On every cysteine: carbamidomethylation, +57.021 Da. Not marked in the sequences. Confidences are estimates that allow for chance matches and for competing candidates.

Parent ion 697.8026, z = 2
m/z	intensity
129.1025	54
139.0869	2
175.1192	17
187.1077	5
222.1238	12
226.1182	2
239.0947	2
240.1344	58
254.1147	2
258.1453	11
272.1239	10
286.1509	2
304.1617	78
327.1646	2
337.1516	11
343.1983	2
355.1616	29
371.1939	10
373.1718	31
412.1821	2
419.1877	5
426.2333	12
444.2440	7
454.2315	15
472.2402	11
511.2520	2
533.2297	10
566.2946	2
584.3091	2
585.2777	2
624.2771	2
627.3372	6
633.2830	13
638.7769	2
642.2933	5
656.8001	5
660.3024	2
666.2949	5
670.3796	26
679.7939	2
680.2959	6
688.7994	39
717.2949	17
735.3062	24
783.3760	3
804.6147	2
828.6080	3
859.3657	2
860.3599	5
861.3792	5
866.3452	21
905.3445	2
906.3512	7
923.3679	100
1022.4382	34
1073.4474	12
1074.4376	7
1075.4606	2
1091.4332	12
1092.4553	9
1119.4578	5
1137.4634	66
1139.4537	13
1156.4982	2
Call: EKDVGMW[+15.9949]NDER
Match probability: 95%
Close rivals: none found
PTMs: oxidation on W7
Error: -1.8 ppm
From protein: E-selectin (SELE, P16581)
Position in protein: 119-129
Organism: Homo sapiens
Peaks accounted for:
175.1192,y(1)
240.1344,b(2)-H2O
258.1453,b(2)
272.1239,internal DVG
286.1509,y(2)-H2O
304.1617,y(2)
343.1983,internal KDV
355.1616,b(3)-H2O
373.1718,b(3)
419.1877,y(3)
444.2440,a(4)
454.2315,b(4)-H2O
472.2402,b(4)
511.2520,b(5)-H2O
533.2297,y(4)
624.2771,y(10)-H2O++
633.2830,y(10)++
642.2933,b(6)-H2O
660.3024,b(6)
688.7994,precursor-H2O++
717.2949,y(5)-H2O
735.3062,y(5)
866.3452,y(6)
923.3679,y(7)
1022.4382,y(8)
1119.4578,y(9)-H2O
1137.4634,y(9)

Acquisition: Sampled organism(s): Homo sapiens. Enzymatic digestion was performed using trypsin. The technique used to fragment the peptides was HCD.